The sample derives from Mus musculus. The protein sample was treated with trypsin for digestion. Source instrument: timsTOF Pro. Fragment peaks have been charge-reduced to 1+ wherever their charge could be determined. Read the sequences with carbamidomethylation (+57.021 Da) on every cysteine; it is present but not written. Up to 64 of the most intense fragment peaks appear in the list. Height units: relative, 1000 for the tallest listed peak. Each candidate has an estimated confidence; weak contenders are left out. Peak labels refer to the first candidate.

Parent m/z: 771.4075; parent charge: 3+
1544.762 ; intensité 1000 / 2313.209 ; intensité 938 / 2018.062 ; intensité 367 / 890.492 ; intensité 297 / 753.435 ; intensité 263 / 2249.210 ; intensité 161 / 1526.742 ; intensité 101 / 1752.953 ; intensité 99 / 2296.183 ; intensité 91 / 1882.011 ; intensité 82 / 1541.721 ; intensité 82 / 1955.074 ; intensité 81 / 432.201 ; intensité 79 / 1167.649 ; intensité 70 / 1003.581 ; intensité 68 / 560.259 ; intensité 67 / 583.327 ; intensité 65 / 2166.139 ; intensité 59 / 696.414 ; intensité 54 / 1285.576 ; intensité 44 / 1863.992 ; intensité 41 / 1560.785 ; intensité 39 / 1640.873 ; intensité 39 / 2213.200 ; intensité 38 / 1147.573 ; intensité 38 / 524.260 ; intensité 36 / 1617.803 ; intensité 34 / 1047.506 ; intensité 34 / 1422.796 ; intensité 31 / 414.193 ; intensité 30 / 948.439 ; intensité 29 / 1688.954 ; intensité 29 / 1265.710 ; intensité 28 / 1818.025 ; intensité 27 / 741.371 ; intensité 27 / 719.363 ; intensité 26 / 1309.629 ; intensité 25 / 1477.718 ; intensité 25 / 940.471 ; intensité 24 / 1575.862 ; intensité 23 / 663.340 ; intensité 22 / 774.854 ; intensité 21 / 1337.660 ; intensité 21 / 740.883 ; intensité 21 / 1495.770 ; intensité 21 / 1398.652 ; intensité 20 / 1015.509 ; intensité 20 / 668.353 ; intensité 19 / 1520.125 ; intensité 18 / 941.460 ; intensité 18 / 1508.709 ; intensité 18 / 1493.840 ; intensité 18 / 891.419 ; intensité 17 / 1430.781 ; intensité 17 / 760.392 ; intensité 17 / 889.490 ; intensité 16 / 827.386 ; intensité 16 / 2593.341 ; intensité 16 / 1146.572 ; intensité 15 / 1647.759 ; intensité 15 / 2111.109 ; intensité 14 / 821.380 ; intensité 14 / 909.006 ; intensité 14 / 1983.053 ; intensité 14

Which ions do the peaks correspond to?
414.193: b3-H2O
432.201: b3
524.260: b9++
560.259: b4
583.327: y5
696.414: y6
753.435: y7
890.492: y8
891.419: b7
948.439: b8
1003.581: y9
1047.506: b9
1146.572: b10
1265.710: y11
1309.629: b11
1575.862: y15-CH4SO
1688.954: y16-CH4SO
1752.953: y16
1863.992: y17-NH3
2018.062: y18

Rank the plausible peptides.
FFHQLM(ox)AGVVYLHGIGITHR
Est. probability: 99%
Alternative assignments: -

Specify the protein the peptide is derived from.
Serine/threonine-protein kinase Chk1 (Chek1, O35280), residues 110 to 129.

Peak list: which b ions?
b3, b4, b7, b8, b9, b10 and b11.